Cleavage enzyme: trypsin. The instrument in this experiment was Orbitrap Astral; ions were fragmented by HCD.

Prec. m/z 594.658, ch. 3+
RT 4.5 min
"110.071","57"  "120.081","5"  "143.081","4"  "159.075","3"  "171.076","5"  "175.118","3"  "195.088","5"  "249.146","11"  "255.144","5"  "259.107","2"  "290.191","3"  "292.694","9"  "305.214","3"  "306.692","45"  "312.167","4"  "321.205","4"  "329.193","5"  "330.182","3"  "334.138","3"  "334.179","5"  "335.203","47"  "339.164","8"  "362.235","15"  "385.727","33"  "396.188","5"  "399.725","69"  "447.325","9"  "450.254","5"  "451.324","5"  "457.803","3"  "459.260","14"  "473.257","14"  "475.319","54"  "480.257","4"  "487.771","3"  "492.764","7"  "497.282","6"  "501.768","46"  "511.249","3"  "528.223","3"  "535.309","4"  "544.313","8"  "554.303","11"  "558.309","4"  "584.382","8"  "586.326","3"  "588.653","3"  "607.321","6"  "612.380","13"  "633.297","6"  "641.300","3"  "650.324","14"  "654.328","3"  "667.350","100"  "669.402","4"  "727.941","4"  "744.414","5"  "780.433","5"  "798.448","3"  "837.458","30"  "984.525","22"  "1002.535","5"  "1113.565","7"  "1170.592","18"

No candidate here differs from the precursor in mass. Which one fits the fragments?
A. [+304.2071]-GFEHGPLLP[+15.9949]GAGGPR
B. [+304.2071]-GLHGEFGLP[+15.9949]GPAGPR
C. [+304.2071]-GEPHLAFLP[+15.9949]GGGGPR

Final answer: B, [+304.2071]-GLHGEFGLP[+15.9949]GPAGPR. Totals of matched b and y ions: 3 for A, 26 for B and 3 for C.

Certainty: very likely
Ions assigned:
y_1	175.12
y_3	329.19
y_5	497.28
y_5^2	249.15
y_6	554.30
y_7	667.35
y_7^2	334.18
y_8	780.43
y_9	837.46
y_10	984.53
y_10^2	492.76
y_11	1113.57
y_12	1170.59
y_13^2	654.33
b_1	362.24
b_2	475.32
b_3	612.38
b_3^2	306.69
b_4	669.40
b_4^2	335.20
b_5	798.45
b_5^2	399.73
b_6^2	473.26
b_7	1002.54
b_7^2	501.77
b_8^2	558.31
y_2-NH3	255.14
y_3-NH3	312.17
y_5-NH3	480.26
y_7-NH3	650.32
a_2	447.33
a_3	584.38
p-H2O^3	588.65
int. P[+15.9949]G-CO	143.08
int. P[+15.9949]G	171.08
int. HG	195.09
int. GEF	334.14
int. P[+15.9949]GPA	339.16
int. P[+15.9949]GPAG	396.19
Imm-H	110.07
Imm-F	120.08
whole tag	305.21